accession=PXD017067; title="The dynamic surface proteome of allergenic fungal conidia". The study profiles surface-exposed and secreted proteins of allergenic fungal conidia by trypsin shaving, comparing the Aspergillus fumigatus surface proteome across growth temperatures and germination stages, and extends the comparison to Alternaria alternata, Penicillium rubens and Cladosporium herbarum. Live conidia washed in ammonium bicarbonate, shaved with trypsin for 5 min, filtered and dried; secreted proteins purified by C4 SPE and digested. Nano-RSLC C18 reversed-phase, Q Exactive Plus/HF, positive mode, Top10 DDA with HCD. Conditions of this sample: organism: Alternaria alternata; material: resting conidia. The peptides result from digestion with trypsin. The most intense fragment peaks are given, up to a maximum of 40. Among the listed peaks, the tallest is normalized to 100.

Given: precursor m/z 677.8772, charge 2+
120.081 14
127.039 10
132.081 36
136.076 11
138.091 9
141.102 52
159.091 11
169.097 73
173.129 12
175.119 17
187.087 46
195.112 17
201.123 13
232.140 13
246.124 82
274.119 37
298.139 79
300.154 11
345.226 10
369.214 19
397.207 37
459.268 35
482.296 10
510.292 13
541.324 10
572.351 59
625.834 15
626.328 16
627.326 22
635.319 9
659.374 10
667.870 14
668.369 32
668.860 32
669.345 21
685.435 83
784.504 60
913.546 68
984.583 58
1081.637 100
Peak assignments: y10 (1081.637) | y6 (685.435) | a2 (246.124) | int PAE (298.139) | int PA (169.097) | y8 (913.546) | y7 (784.504) | y5 (572.351) | y9 (984.583) | int PA-CO (141.102) | int PAEV (397.207) | b2 (274.119) | y4 (459.268) | y1 (175.119) | y2 (232.140) | int PAEVL (510.292) | Imm-W (159.091) | int AEV (300.154) | y10 2+ (541.324) | y3 (345.226)
Proposed sequence: SWPAEVLLNLGR (confidence 0.99)
Modifications: none | Chemical formula: C62H99N17O17 | Monoisotopic mass: 1353.7405 Da | Precursor mass error: -0.5 ppm | Matched intensity: 71% | Cleavages seen: 10 of 11 | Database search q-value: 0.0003